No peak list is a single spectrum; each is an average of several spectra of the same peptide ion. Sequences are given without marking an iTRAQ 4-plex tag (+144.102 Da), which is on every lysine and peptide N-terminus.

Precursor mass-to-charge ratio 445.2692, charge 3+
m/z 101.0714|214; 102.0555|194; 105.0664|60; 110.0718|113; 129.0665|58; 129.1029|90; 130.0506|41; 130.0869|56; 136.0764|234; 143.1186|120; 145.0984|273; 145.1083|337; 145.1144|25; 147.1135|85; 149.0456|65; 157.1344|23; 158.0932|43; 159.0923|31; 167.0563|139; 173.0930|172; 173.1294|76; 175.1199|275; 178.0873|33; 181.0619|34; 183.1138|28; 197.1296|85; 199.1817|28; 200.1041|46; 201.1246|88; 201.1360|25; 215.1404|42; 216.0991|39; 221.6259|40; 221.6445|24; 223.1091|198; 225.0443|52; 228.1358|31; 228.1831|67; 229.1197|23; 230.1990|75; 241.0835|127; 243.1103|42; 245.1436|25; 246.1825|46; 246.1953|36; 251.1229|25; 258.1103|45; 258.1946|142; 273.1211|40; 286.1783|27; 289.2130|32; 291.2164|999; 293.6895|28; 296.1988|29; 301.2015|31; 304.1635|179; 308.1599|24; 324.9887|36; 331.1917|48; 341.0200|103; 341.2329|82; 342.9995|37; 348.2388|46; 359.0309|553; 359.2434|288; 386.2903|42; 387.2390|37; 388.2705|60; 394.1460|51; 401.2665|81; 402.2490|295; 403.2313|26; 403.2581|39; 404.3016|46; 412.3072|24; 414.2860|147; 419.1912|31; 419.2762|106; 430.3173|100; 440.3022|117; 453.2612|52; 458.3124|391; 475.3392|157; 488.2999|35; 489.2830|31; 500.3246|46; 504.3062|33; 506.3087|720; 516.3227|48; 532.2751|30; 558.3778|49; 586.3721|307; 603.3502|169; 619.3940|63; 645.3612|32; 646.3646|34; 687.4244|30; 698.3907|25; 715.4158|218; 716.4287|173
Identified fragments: y1 = 291.2164 | y2 = 419.2762 | y3 = 506.3087 | y4 = 619.3940 | b1 = 258.1946 | b2 = 359.2434 | b3 = 458.3124 | b4 = 586.3721 | b5 = 715.4158 | y2-H2O = 401.2665 | y2-NH3 = 402.2490 | y3-H2O = 488.2999 | y3-NH3 = 489.2830 | y3-NH3 2+ = 245.1436 | b2-H2O = 341.2329 | b3-H2O = 440.3022 | b5-NH3 = 698.3907 | a1 = 230.1990 | a3 = 430.3173 | a4 = 558.3778 | a5 = 687.4244 | imm Q = 101.0714 | imm E = 102.0555 | whole tag = 145.1083 | y2-NH3 isotope = 403.2581 | b5 isotope = 716.4287
Suggested sequence: ITVQEISQK (99%)
Modifications: only the fixed ones | Elemental formula: C53[13C]6H104N14[15N]2O18 | Theoretical neutral mass: 1332.7857 Da | Residues whose order the peaks leave open: none

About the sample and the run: The specimen is from Plasmodium falciparum. Fragmented by HCD.